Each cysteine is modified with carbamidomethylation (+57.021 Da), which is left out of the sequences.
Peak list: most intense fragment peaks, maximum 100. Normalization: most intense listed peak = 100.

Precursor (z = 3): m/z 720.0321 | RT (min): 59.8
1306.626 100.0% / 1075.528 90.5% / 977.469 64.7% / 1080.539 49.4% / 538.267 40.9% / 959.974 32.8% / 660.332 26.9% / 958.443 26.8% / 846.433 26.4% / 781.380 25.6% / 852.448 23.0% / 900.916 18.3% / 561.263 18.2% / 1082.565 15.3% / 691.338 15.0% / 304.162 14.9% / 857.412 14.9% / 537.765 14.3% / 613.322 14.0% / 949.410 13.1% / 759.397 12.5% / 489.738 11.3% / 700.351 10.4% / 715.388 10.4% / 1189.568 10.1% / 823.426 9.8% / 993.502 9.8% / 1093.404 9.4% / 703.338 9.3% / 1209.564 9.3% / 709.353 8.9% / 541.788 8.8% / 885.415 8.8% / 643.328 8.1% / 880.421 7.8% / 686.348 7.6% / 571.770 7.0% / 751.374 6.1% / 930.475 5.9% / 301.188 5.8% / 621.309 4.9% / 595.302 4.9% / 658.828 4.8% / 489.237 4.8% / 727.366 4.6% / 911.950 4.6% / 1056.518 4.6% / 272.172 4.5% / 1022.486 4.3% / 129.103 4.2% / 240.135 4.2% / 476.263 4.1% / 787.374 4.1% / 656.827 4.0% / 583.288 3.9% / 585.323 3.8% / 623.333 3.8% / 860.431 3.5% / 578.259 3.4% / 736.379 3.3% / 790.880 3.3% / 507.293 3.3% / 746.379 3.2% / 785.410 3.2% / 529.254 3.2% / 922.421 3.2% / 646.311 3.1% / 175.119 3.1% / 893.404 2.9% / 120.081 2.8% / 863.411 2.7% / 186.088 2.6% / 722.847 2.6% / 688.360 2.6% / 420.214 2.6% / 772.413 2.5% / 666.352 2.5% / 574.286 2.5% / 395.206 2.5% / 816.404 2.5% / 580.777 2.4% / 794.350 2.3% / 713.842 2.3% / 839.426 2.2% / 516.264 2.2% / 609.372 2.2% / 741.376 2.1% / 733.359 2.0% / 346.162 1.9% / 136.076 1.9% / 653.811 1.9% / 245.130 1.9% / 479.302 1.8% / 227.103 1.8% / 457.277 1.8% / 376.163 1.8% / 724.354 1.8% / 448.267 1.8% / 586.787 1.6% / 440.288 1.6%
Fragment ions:
120.081 Imm-F
175.119 y_1
240.135 b_2
304.162 y_2
346.162 internal-AHH
476.263 internal-PGIAH
479.302 a_5
507.293 b_5
561.263 y_5
574.286 b_11-H2O^2
583.288 b_11^2
613.322 internal-PGIAHH
653.811 y_12^2
656.827 b_12^2
660.332 y_6
691.338 b_13-H2O^2
713.842 y_13-NH3^2
715.388 b_7
759.397 y_7
790.880 y_14^2
846.433 y_8
852.448 b_8
959.974 y_18^2
993.502 y_9
1080.539 y_10
1209.564 y_11
1306.626 y_12
Potential peptides:
- (pyro)-QKPGIAHHPESFSVVAADER	high
Modified residues: cyclisation to pyroglutamate on the N-terminus; Calculated monoisotopic mass: 2157.0603 Da; Intensity explained: 40%; Bond coverage: 14 of 19; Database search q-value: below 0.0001; Source protein: Rhoptry protein 4 (ROP4, Q5Y808); Residues: 215-234; Precursor neutral mass: 2157.074 Da; Order taken from the database: Q1-K2, P3-I5, A16-D18

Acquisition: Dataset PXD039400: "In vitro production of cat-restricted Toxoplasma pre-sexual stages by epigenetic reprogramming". The study's record names Homo sapiens and Toxoplasma gondii RH. Recorded for this sample: strain: RH AP2XII-1 mAID / AP2XI-2 mAID; material: infected human foreskin fibroblast cells; genotype: AP2XII-1 and AP2XI-2 conditional double knockdown (auxin-inducible degron); treatment: indole-3-acetic acid (AP2 depletion); time: 48 h; medium: DMEM with 10% fetal bovine serum. Digest: trypsin. Instrument for these spectra: Q Exactive HF.